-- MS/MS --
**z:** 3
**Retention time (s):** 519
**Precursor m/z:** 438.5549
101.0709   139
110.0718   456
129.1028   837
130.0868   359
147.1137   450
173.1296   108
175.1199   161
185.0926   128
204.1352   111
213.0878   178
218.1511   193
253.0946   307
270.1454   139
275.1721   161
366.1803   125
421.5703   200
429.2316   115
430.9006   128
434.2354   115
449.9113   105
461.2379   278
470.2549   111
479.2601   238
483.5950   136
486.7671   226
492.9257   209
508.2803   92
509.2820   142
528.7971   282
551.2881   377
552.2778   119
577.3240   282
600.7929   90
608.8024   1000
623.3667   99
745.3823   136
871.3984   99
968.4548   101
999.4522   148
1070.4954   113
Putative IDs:
#1 PDEAGAREAAQAK, almost certain
Modifications: none
Elemental formula: C53H88N18O21
Bond coverage: 6 of 12
Taxon: Acididesulfobacillus acetoxydans
Neutral mass: 1312.643 Da
Cleavage: one end was not made by the enzyme
Peak assignments: 608.8024 y12++; 129.1028 y1-H2O+; 147.1137 y1+; 551.2881 y11++; 130.0868 y1-NH3+; 486.7671 y10++; 218.1511 y2+; 213.0878 b2+; 101.0709 immonium Q; 185.0926 a2+; 968.4548 b10+

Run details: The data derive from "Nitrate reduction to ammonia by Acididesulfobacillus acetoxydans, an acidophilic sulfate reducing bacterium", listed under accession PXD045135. Sample species: Acididesulfobacillus acetoxydans. Experimental condition: strain: DSM 29876; material: cells; medium: anoxic basal medium with glycerol and yeast extract; time: mid-exponential phase; treatment: sulfate as electron acceptor (20 mM sulfate). The proteins underwent trypsin digestion. Acquisition: HCD on Orbitrap Exploris 480.